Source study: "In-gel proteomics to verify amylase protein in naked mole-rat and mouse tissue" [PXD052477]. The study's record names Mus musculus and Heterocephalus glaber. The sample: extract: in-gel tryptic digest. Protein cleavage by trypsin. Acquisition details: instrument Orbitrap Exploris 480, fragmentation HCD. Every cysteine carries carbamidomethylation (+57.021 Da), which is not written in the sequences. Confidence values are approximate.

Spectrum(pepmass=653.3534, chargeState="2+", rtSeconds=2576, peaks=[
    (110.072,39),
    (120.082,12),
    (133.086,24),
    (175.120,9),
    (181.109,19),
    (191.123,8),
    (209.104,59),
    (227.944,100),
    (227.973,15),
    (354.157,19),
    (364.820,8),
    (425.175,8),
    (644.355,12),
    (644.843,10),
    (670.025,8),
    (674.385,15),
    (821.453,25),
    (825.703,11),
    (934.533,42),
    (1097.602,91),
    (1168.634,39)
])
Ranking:
1. HAYLFTLGEVR [almost certain, 99%]
Share of listed intensity explained: 66%
Bonds covered: 6 of 10
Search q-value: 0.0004
Order not fixed by the main ion series: T6-V10
Interpreted peaks: 175.120 [y1 +R], 674.385 [y6], 821.453 [y7 +F], 934.533 [y8 +L], 1097.602 [y9 +Y], 1168.634 [y10 +A], 209.104 [b2 +HA], 354.157 [b3-18], 181.109 [a2], 644.843 [p-17^2], 110.072 [immonium H], 120.082 [immonium F]